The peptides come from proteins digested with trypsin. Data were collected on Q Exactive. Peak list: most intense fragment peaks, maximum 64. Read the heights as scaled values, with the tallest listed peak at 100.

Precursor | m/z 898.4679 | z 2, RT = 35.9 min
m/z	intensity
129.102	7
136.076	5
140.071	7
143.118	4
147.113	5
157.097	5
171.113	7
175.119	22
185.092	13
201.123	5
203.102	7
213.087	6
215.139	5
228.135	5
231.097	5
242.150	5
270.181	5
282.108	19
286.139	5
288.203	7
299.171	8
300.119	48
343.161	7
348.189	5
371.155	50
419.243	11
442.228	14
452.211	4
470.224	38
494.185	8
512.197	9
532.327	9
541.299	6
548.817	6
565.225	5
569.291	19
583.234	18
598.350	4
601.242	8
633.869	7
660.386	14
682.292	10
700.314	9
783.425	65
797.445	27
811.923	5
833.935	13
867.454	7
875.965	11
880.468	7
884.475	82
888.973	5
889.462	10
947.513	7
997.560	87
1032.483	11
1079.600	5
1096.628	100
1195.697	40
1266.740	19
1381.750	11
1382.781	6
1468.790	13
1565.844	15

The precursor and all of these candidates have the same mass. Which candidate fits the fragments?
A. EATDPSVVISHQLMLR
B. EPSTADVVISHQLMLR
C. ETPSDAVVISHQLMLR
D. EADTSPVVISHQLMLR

(C)

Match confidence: 99%
Peaks accounted for:
ion	m/z
y9	1096.63
y8	997.56
y7	884.48
y14^2	783.43
internal-PSDA	371.16
internal-PSD	300.12
y10	1195.70
internal-PSDAV	470.22
y6	797.45
y1	175.12
internal-PSDAVV	569.29
internal-PSD-H2O	282.11
y11	1266.74
b6-H2O	583.23
y14	1565.84
y5	660.39
internal-PS	185.09
y13	1468.79
y3	419.24
y12	1381.75
p-H2O^2	889.46
b5-H2O	512.20
y4	532.33
b7	700.31
b6	601.24
y2	288.20
y11^2	633.87
y7-NH3	867.45
a2	203.10
internal-AV	171.11
y9^2	548.82
b2-H2O	213.09
internal-PS-CO	157.10
internal-AVV	270.18
internal-TPS	286.14
b2	231.10
y9-NH3	1079.60
internal-IS	201.12
internal-QL	242.15
y10^2	598.35
internal-AV-CO	143.12